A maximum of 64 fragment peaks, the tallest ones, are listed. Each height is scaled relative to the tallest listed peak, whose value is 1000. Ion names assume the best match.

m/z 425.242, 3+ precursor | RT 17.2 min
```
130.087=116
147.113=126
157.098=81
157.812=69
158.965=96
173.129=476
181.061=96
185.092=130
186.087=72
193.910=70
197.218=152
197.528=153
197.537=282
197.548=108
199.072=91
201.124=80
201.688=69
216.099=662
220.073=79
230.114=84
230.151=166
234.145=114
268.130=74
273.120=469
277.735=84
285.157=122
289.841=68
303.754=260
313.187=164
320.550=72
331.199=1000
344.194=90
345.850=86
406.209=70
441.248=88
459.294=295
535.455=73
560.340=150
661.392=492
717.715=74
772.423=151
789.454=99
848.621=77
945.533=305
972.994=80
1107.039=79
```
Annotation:
130.09 → y1-NH3
147.11 → y1
157.10 → y3-H2O 2+
173.13 → a2
185.09 → PS internal
186.09 → QG internal
201.12 → b2
216.10 → SQ internal
230.11 → QT internal
230.15 → y4 2+
234.15 → y2
273.12 → SQG internal
285.16 → QGV internal
313.19 → y3-H2O
331.20 → y3
459.29 → y4
560.34 → y5
661.39 → y6
772.42 → y7-NH3
789.45 → y7
945.53 → y9
Best hit: ISQGVQTTKPSK, 99%
Modified residues: none
Elemental formula: C54H96N16O19
Intensity explained: 68%
Bonds covered: 9 of 11
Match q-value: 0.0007
From protein: Immmunoglobulin lambda light chain variable region (IGL, A0A0A1E6L5)
Protein positions: 179-190
Organism: Equus caballus
Precursor neutral mass: 1272.704 Da
Specificity: one end was not made by the enzyme
Stretches of unproven order: I1-S2, G4-V5

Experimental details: Source species: Equus caballus. Cleaved with trypsin. MS used: Q Exactive HF.